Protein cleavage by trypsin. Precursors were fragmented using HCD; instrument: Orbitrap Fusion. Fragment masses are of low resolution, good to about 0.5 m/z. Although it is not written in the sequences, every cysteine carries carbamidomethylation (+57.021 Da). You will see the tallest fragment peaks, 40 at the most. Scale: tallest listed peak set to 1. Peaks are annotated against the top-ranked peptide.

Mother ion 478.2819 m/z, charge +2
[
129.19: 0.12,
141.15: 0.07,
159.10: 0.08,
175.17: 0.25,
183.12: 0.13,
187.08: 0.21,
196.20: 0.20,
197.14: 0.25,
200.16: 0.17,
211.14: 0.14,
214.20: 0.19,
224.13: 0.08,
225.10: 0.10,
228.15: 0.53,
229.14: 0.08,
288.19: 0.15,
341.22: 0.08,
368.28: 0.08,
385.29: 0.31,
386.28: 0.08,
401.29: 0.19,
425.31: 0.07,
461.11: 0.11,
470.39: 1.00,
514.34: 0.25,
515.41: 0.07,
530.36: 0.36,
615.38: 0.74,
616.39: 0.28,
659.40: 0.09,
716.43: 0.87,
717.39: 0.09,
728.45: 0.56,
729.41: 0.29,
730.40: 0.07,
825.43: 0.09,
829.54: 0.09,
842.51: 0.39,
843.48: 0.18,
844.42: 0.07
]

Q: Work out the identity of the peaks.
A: y1 = 175.17, y2 = 288.19, y3 = 385.29, y4 = 514.34, y5 = 615.38, y6 = 728.45, y7 = 842.51, b2 = 228.15, b3 = 341.22, y3-17 = 368.28, y7-17 = 825.43, b2-17 = 211.14, b4-17 = 425.31, a2 = 200.16, y3 isotope = 386.28, y4 isotope = 515.41, y5 isotope = 616.39, y6 isotope = 729.41, y7 isotope = 843.48

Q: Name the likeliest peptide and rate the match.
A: INITEPLR (0.99)

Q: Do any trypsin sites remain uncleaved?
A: Zero missed sites.

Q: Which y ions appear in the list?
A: y1, y2, y3, y4, y5, y6 and y7.

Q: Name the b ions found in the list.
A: b2 and b3.